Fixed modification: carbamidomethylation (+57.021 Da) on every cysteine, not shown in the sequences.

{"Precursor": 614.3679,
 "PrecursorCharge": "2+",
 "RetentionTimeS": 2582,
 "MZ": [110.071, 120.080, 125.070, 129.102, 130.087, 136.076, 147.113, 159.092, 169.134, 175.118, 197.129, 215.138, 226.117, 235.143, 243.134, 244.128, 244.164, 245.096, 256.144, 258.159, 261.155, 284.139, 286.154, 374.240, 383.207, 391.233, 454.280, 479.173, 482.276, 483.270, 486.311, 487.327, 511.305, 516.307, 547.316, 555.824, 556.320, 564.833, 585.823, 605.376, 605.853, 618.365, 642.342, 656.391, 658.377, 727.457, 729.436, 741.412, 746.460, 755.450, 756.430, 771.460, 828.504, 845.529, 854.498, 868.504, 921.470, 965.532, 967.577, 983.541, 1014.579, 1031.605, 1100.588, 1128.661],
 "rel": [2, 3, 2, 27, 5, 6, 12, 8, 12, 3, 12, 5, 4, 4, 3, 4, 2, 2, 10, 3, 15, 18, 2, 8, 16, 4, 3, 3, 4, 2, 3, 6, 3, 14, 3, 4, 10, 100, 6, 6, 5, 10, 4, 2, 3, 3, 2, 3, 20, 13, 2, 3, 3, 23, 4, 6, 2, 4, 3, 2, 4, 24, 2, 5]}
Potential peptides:
1. VPWVKMILNK | high
PTMs: none; Molecular formula: C59H98N14O12S; Mass error: +0.3 ppm; Explained intensity: 79%
Explained peaks:
| m/z | ion |
|---|---|
| 147.113 | y1 |
| 261.155 | y2 |
| 374.240 | y3 |
| 487.327 | y4 |
| 618.365 | y5 |
| 746.460 | y6 |
| 845.529 | y7 |
| 1031.605 | y8 |
| 516.307 | y8 2+ |
| 1128.661 | y9 |
| 564.833 | y9 2+ |
| 197.129 | b2 |
| 383.207 | b3 |
| 482.276 | b4 |
| 741.412 | b6 |
| 854.498 | b7 |
| 967.577 | b8 |
| 129.102 | y1-H2O |
| 130.087 | y1-NH3 |
| 244.128 | y2-NH3 |
| 729.436 | y6-NH3 |
| 828.504 | y7-NH3 |
| 1014.579 | y8-NH3 |
| 556.320 | y9-NH3 2+ |
| 169.134 | a2 |
| 454.280 | a4 |
| 605.853 | prec-NH3 2+ |
| 256.144 | int PW-CO |
| 258.159 | int WV-CO |
| 284.139 | int PW |
| 286.154 | int WV |
| 486.311 | int KMIL |
| 511.305 | int PWVK |
| 642.342 | int PWVKM |
| 159.092 | immonium W |

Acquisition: Conditions of this sample: run type: standard. Precursor fragmentation: HCD. Origin: chemical peptide synthesis.